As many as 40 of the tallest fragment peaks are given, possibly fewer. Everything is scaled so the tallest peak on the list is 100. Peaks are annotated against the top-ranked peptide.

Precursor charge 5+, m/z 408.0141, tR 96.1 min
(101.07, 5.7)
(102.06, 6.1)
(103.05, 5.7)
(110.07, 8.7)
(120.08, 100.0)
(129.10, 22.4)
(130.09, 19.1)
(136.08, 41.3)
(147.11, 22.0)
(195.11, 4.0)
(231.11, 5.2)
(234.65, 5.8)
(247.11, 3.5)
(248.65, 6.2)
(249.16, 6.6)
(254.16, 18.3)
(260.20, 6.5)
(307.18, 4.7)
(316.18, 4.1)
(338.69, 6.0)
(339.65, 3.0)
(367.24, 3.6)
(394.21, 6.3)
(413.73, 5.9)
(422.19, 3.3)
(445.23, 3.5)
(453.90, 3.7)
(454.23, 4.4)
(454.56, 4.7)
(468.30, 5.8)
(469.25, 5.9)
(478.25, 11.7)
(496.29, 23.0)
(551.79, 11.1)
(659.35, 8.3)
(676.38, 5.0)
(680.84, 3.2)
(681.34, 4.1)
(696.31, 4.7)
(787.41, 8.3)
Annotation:
101.07	imm Q
102.06	imm E
110.07	imm H
120.08	imm F
129.10	y1-H2O
130.09	y1-NH3
136.08	imm Y
147.11	y1
248.65	b4²⁺
254.16	b2
260.20	y2
367.24	b3
394.21	b6²⁺
413.73	y7²⁺
468.30	a4
469.25	y8-H2O²⁺
478.25	y8²⁺
496.29	b4
551.79	y9²⁺
659.35	b5
680.84	y11-NH3²⁺
681.34	y11-NH3²⁺ 13C
787.41	b6
Peptide matches: {"PRIEYQFFEDRHSAIK": "99%"}
PTMs: none
Monoisotopic mass: 2035.0276 Da
From protein: UDP-glucose:glycoprotein glucosyltransferase 1 (UGGT1, Q9NYU2)
Residues: 962-977
Organism: Homo sapiens
Residues the ladder does not order: P1-R2, D10-A14

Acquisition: The sample was obtained from Homo sapiens. Tandem mass spectra were obtained by HCD.